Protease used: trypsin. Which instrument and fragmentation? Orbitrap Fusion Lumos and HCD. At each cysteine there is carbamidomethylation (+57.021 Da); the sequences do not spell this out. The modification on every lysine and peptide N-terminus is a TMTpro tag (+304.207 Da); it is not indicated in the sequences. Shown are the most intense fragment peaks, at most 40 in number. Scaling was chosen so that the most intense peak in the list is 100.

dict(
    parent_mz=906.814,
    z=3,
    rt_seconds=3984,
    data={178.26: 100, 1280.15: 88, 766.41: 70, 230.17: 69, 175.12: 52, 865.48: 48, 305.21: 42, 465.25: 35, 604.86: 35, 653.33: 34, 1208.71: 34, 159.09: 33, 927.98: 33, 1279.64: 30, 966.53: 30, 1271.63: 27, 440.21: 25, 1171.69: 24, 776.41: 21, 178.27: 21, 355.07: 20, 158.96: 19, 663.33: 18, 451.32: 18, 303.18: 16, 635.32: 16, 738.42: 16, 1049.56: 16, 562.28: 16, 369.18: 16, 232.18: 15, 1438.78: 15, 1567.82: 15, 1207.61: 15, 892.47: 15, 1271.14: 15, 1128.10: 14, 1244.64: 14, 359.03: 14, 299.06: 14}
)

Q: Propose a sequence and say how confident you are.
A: CTSLVTWENDKLTCVQR
Probability: 0.99
Competing matches: none found

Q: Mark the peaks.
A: immonium W 159.09; y1+ 175.12; y2+ 303.18; intact tag 305.21; b1+ 465.25; y4+ 562.28; y7++ 604.86; b3-H2O+ 635.32; b3+ 653.33; y5+ 663.33; a4+ 738.42; b4+ 766.41; y6+ 776.41; b5+ 865.48; b6+ 966.53; y7+ 1208.71